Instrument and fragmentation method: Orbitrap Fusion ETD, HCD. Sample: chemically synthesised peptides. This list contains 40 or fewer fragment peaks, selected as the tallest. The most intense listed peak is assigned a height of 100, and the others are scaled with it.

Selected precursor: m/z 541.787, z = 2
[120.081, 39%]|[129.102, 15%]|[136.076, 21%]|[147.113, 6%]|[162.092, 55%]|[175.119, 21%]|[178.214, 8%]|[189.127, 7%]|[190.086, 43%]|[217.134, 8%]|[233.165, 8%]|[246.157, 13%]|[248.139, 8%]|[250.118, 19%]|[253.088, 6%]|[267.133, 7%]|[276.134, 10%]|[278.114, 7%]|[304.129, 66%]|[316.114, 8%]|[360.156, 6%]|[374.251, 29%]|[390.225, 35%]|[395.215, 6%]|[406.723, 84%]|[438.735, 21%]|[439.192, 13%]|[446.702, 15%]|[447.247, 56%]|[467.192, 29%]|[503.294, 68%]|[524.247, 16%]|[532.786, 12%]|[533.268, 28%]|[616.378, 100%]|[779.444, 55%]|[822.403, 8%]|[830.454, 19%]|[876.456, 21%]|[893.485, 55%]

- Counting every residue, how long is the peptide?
  A total of 8 residues.

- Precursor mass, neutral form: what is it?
  The value is 1081.559 Da, the product of (m/z − 1.00728) and 2.

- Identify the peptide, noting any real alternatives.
  [+42.0106]-FNYLEKAR
Confidence: high, 90%

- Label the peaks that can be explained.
  175.119  y1 +R
246.157  y2 +A
374.251  y3 +K
503.294  y4 +E
616.378  y5 +L
779.444  y6 +Y
390.225  y6²⁺
893.485  y7 +N
447.247  y7²⁺
190.086  b1 +[+42.0106]-F
304.129  b2 +N
467.192  b3 +Y
876.456  y7-NH3
438.735  y7-NH3²⁺
162.092  a1
276.134  a2
532.786  prec-H2O²⁺
533.268  prec-NH3²⁺
250.118  internal NY-CO
278.114  internal NY
120.081  imm(F)
136.076  imm(Y)